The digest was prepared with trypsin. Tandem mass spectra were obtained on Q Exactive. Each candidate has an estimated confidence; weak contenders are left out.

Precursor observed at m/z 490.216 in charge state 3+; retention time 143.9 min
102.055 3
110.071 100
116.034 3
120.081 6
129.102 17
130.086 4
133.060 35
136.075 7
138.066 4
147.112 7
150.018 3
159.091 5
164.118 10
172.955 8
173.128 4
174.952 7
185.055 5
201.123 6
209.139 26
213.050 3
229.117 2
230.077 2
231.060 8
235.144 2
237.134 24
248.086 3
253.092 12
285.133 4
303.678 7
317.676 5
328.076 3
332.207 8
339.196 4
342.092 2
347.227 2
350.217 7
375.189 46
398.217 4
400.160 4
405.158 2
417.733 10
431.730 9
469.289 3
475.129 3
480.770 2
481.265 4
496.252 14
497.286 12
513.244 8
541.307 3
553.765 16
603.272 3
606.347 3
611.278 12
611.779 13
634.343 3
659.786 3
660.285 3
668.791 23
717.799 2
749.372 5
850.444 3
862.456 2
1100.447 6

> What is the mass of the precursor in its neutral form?
It comes to 1467.626 Da, via (m/z − 1.00728) × 3.

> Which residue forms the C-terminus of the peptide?
It is asparagine (N).

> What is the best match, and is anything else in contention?
HVLFHDIEDDDN (prob. 99%)

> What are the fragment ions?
{"133.060": "y1+ +N", "248.086": "y2+ +D", "237.134": "b2+ +HV", "350.217": "b3+ +L", "497.286": "b4+ +F", "634.343": "b5+ +H", "317.676": "b5++", "749.372": "b6+ +D", "375.189": "b6++", "862.456": "b7+ +I", "431.730": "b7++", "496.252": "b8++ +E", "553.765": "b9++ +D", "611.278": "b10++ +D", "668.791": "b11++ +D", "116.034": "y1-NH3+", "230.077": "y2-H2O+", "231.060": "y2-NH3+", "332.207": "b3-H2O+", "659.786": "b11-H2O++", "209.139": "a2+", "469.289": "a4+", "606.347": "a5+", "201.123": "DI-CO internal", "229.117": "DI internal", "253.092": "HD internal", "285.133": "FH internal", "398.217": "LFH internal", "400.160": "FHD internal", "475.129": "EDDD internal", "513.244": "LFHD internal", "102.055": "immonium E", "110.071": "immonium H", "120.081": "immonium F", "611.779": "b10++ 13C", "660.285": "b11-H2O++ 13C"}

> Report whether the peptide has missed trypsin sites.
No, none.